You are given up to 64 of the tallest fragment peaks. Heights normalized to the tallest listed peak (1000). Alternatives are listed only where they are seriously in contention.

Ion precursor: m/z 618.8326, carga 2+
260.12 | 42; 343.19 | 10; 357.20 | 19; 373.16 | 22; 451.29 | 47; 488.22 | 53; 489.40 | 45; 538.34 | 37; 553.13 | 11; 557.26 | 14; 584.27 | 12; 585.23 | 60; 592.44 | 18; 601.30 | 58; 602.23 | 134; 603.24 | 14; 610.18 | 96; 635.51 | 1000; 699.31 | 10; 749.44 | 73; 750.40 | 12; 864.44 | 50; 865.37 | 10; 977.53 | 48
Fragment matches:
451.29: y1
538.34: y2
635.51: y3
749.44: y4
864.44: y5
977.53: y6
260.12: b2
373.16: b3
488.22: b4
602.23: b5
699.31: b6
584.27: b5-H2O
585.23: b5-NH3
603.24: b5 isotope
750.40: y4 isotope
865.37: y5 isotope
Proposed sequence: MQLDNPSK(tmtpro)
Probability: 99%
Bonds covered: 6 of 7 | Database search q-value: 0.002 | From protein: Acetyl-CoA carboxylase 1 (ACACA, Q13085) | Organism: Homo sapiens | Precursor neutral mass: 1235.651 Da

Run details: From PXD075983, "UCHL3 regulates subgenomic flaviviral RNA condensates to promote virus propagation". Sample from Homo sapiens. Experimental condition: strain: HEK293; material: streptavidin pulldown of cell lysate; extract: biotinylated proteins (BASU proximity labelling, streptavidin enrichment); mixed conditions: ZIKV sfRNA-BoxB or control RNA motif, Zika virus or mock infection. Peptides were generated by digestion with trypsin. For these measurements the instrument was Q Exactive HF and fragmentation was done by CID. Fragment tolerance: 0.5 m/z.